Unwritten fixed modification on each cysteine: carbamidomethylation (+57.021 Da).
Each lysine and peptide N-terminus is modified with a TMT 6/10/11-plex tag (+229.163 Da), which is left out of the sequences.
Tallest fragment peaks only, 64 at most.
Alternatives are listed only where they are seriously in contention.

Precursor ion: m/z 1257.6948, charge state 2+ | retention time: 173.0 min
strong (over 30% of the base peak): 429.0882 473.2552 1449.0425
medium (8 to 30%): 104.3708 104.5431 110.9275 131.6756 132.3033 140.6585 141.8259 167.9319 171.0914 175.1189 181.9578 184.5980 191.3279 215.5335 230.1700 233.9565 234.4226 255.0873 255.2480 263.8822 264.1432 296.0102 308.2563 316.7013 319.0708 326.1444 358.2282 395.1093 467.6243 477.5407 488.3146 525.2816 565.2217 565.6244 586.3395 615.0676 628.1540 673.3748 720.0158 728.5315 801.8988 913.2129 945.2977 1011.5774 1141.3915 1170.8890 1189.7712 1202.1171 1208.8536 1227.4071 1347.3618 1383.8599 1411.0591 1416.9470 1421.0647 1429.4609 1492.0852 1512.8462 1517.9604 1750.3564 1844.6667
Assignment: QDLSTLDVSTLTPLSPEIISR
Probability: 0.90
Molecular formula: C107[13C]4H189N26[15N]O38 | Precursor mass error: -1.6 ppm | Observed mass: 2513.375 Da | Order not shown by the fragments: T5-D7, V8-T12, P13-E17, I18-S20
Identified fragments: y1 at 175.1189, tag ion at 230.1700, b1 at 358.2282, b2 at 473.2552, y4 at 488.3146, b3 at 586.3395, b4 at 673.3748, y9 at 1011.5774, y14 at 1512.8462

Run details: Biological source: Cyprinodon variegatus. Sample conditions: run type: fraction series; material: liver; sex: male; TMT mix: 5 ethinyl estradiol 100 ng/L pools and 5 solvent control (DMSO) pools; time: 7 days exposure. Peptides were generated by digestion with trypsin. Spectra from LTQ Orbitrap Elite.